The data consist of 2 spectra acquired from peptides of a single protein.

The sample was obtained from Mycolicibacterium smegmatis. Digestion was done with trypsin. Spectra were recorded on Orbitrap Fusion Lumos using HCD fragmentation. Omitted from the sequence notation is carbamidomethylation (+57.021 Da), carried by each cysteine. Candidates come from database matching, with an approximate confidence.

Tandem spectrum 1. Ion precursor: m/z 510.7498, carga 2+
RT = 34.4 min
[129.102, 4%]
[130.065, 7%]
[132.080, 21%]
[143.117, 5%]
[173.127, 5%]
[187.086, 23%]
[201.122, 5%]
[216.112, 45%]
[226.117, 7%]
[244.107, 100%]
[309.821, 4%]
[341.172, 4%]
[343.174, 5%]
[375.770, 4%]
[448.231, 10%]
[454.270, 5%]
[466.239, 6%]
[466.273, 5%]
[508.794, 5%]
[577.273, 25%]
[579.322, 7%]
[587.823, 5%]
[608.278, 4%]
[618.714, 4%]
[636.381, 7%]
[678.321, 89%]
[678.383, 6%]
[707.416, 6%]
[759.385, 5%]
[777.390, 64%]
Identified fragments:
173.127	int(VT-CO)
201.122	int(VT)
216.112	a2
244.107	b2
343.174	b3
448.231	y3
577.273	y4
678.321	y5
759.385	y6-H2O
777.390	y6
ID: GWVTECLR (confident)
Probably mixed in: IHNTLVGIQGGEIAAVYRK (4+, m/z 510.54): b4 466.239, y3 466.273, b5 579.322, y5 636.381, y6 707.416

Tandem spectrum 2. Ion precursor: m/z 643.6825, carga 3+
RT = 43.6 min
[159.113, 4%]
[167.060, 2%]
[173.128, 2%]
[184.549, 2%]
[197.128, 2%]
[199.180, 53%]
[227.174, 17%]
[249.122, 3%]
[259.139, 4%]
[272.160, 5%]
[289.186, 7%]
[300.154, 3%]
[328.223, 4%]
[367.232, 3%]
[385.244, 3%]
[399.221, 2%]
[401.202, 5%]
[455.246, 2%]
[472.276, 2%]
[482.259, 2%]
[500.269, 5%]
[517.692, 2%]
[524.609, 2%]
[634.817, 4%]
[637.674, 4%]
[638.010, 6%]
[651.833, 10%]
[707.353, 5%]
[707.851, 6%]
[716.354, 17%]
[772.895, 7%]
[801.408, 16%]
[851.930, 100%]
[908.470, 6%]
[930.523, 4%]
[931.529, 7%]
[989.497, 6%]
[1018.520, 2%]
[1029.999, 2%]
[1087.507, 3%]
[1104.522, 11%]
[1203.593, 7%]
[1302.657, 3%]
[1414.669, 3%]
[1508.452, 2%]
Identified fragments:
199.180	a2
227.174	b2
272.160	y3-NH3
289.186	y3
300.154	int(GIE)
328.223	b3
367.232	b4-H2O
385.244	b4
399.221	int(GIEV)
401.202	int(TGIE)
637.674	prec-H2O^3
638.010	prec-H2O^3 iso1
651.833	y12^2
707.353	y13-H2O^2
707.851	y13-H2O^2 iso1
716.354	y13^2
772.895	y14^2
801.408	y15^2
851.930	y16^2
908.470	y17^2
989.497	y9
1104.522	y10
1203.593	y11
1302.657	y12
1414.669	y13-NH3
ID: LITGIEVVDEATQRDAAK (confident)

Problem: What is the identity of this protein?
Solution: Hydroxymethylpyrimidine/phosphomethylpyrimidine kinase (thiD, A0QQP1).

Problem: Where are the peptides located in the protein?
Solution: LITGIEVVDEATQRDAAK (156-173), GWVTECLR (249-256).

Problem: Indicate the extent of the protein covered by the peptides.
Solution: Covered residues: 26/278 (9%).